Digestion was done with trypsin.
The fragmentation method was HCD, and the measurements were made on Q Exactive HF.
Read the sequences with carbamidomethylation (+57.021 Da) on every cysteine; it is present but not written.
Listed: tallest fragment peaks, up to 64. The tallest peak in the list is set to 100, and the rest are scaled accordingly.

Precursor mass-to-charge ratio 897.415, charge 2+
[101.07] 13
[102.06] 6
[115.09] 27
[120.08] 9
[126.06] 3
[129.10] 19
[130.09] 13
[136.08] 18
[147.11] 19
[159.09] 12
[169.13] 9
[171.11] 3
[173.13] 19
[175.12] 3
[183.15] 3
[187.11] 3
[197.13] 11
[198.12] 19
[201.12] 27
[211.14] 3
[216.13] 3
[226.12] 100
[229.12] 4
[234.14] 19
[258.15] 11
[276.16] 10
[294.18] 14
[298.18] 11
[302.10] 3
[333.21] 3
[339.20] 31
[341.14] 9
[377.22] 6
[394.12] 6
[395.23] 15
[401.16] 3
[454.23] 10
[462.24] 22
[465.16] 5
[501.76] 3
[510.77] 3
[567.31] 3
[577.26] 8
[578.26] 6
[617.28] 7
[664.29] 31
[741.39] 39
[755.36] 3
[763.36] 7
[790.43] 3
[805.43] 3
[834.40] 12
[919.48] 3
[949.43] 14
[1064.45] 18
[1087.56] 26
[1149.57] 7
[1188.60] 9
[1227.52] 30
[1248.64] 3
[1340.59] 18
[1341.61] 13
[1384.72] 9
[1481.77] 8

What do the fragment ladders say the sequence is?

The precursor is at m/z 897.415, its charge is 2+, and its neutral mass is 1792.815 Da.

y series, read from the C-terminus, beginning at water plus a proton (19.018):
y1 147.11: +128.09 = K
y2 276.16: +129.05 = E
y3 462.24: +186.08 = W
y4 577.26: +115.02 = D
y5 664.29: +87.03 = S
y6 763.36: +99.07 = V
y7 834.40: +71.04 = A
y8 949.43: +115.03 = D
y9 1064.45: +115.02 = D
y10 1227.52: +163.07 = Y
y11 1340.59: +113.07 = L/I
From the final y ion to the full peptide (MH+): 453.23 = a gap, not read here

Reading the b ions from the N-terminus, with a proton (1.007) as the start:
b2 229.12: +228.11 = a gap consistent with D + L/I, or E + V, or M + P
b4 454.23: +225.11 = a gap consistent with P + Q
b5 567.31: +113.08 = L/I

From these steps alone: {228.11}{225.11}LYDDAVSDWEK. Each L may be isoleucine.

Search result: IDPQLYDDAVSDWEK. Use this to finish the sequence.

ID accounts for the 228.11 gap (calc. 228.111).
PQ accounts for the 225.11 gap (calc. 225.111).
Whole peptide: calculated 1792.816 Da, measured 1792.815.

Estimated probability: 99%
Peak assignments: 101.07 = imm Q | 102.06 = imm E | 129.10 = y1-H2O | 130.09 = y1-NH3 | 136.08 = imm Y | 147.11 = y1 | 159.09 = imm W | 201.12 = a2 | 229.12 = b2 | 258.15 = y2-H2O | 276.16 = y2 | 298.18 = a3 | 302.10 = internal DDA | 339.20 = internal PQL | 341.14 = internal DPQ | 394.12 = internal YDD | 401.16 = internal DDAV | 454.23 = b4 | 462.24 = y3 | 465.16 = internal YDDA | 567.31 = b5 | 577.26 = y4 | 664.29 = y5 | 763.36 = y6 | 834.40 = y7 | 949.43 = y8 | 1064.45 = y9 | 1227.52 = y10 | 1340.59 = y11